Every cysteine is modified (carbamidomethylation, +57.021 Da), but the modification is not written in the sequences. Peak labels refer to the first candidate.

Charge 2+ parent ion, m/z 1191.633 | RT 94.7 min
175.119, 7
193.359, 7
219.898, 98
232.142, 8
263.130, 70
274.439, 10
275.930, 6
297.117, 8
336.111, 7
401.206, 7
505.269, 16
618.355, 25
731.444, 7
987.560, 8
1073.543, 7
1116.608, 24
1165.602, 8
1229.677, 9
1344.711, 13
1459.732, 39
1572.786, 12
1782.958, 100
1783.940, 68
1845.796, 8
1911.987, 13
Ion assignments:
175.119 → y1
232.142 → y2
505.269 → y5
618.355 → y6
731.444 → y7
987.560 → y9
1116.608 → y10
1229.677 → y11
1344.711 → y12
1459.732 → y13
1782.958 → y16
1911.987 → y17
401.206 → internal TGLE
Match: AQTGLEPLLDDIEQQILTATGR (99%)
Calculated monoisotopic mass: 2381.2438 Da; Cleavages seen: 12 of 21; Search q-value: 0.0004

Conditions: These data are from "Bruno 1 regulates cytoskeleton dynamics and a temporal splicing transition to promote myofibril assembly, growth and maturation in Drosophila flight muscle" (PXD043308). Origin (species): Drosophila melanogaster. Experimental condition: material: flight muscle. The digestion used trypsin. MS2 spectra: HCD, acquired on Q Exactive HF.